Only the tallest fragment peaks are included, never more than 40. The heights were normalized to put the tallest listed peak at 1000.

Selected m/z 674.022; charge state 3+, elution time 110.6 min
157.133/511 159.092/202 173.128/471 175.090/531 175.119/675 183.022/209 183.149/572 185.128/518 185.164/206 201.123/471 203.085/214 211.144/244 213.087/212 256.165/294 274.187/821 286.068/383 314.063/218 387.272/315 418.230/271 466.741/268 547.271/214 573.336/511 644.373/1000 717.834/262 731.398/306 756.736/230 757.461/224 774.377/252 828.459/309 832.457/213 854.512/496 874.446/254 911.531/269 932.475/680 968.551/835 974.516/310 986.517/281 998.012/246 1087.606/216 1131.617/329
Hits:
1. ALAAEGSAAFYGGPIAADIVR: 99%
Monoisotopic mass: 2019.0425 Da | Explained intensity: 51% | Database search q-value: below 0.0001 | Source protein: Glutathione hydrolase proenzyme (ggt, Q5LVR7) | Species: Ruegeria pomeroyi | Precursor neutral mass: 2019.044 Da | Residues the ladder does not order: A1-L2, A4-F10, A17-D18
Identified fragments:
157.133/511 [a2] 159.092/202 [none] 173.128/471 [none] 175.090/531 [none] 175.119/675 [y1] 183.022/209 [none] 183.149/572 [int(PI-CO)] 185.128/518 [b2] 185.164/206 [none] 201.123/471 [none] 203.085/214 [none] 211.144/244 [int(PI)] 213.087/212 [none] 256.165/294 [b3] 274.187/821 [y2] 286.068/383 [none] 314.063/218 [none] 387.272/315 [y3] 418.230/271 [none] 466.741/268 [none] 547.271/214 [none] 573.336/511 [y5] 644.373/1000 [y6] 717.834/262 [none] 731.398/306 [none] 756.736/230 [none] 757.461/224 [y7] 774.377/252 [none] 828.459/309 [none] 832.457/213 [none] 854.512/496 [y8] 874.446/254 [none] 911.531/269 [y9] 932.475/680 [none] 968.551/835 [y10] 974.516/310 [none] 986.517/281 [none] 998.012/246 [none] 1087.606/216 [none] 1131.617/329 [y11]
Apparently also in the isolation window: AMEDAFKSTAALNEKLSGVALEAAEK [z=4] - b2 203.085, y4 418.230, y5 547.271, y7 731.398, y10 974.516, y11 1087.606

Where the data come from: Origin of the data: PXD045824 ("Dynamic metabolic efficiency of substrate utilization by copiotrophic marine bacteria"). The study's record names Alteromonas macleodii and Ruegeria pomeroyi DSS-3. Experimental condition: strain: DSS-3; material: cells; medium: glucose + acetate. Peptides were generated by digestion with trypsin. Mass spectrometer used: Orbitrap Fusion.